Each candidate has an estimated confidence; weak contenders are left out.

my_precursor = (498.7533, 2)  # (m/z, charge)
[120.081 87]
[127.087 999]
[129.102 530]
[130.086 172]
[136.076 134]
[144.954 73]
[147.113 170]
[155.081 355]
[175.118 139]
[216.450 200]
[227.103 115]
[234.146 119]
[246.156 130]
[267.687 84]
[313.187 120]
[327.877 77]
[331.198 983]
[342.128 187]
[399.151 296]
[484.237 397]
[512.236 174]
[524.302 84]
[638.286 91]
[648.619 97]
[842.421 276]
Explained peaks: 147.113 is y1 +K; 234.146 is y2 +S; 331.198 is y3 +P; 842.421 is y8; 155.081 is b2 +GP; 129.102 is y1-18; 130.086 is y1-17; 313.187 is y3-18; 127.087 is a2; 227.103 is int(PE); 342.128 is int(PED); 399.151 is int(PEDG); 512.236 is int(PEDGI)
Best candidate: GPPEDGIPSK
Confidence in the match: very likely
Also possible: nothing close
Elemental formula: C43H69N11O16; Theoretical neutral mass: 995.4924 Da; Precursor error: -0.3 ppm; Explained intensity: 74%; Cleavages seen: 4 of 9; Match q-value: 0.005; Stretches of unproven order: G1-P2, P3-I7

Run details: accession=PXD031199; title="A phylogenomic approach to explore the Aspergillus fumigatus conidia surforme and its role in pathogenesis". Experimental condition: material: conidial surface peptides (trypsin shaving); medium: potato dextrose agar. For digestion, trypsin was used. The instrument used was Q Exactive HF.